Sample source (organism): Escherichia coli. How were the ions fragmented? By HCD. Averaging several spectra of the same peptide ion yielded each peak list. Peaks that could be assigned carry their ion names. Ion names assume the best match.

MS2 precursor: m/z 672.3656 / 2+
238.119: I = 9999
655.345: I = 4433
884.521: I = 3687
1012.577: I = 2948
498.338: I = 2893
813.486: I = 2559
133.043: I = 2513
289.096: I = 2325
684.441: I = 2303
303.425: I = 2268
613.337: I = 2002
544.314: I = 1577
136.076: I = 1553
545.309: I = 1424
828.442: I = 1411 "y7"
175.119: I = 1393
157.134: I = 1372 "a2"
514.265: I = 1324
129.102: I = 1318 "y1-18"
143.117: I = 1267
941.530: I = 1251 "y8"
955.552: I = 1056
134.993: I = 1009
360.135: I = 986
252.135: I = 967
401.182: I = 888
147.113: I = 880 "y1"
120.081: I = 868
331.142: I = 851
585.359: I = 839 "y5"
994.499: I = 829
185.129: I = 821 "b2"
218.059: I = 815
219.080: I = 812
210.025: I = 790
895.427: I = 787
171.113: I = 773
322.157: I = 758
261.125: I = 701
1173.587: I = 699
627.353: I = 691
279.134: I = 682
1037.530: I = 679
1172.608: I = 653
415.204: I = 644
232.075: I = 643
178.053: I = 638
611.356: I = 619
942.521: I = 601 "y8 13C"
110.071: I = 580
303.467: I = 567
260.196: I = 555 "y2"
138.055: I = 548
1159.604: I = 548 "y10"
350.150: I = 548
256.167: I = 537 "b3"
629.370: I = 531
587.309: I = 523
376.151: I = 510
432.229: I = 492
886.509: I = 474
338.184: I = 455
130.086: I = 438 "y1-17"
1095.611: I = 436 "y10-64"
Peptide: AIAM(+15.99)LNEPEVIK (very likely)
Modifications: oxidation on M4
Monoisotopic mass: 1342.7166 Da
Order taken from the database: A1-I2, N6-E7, P8-V10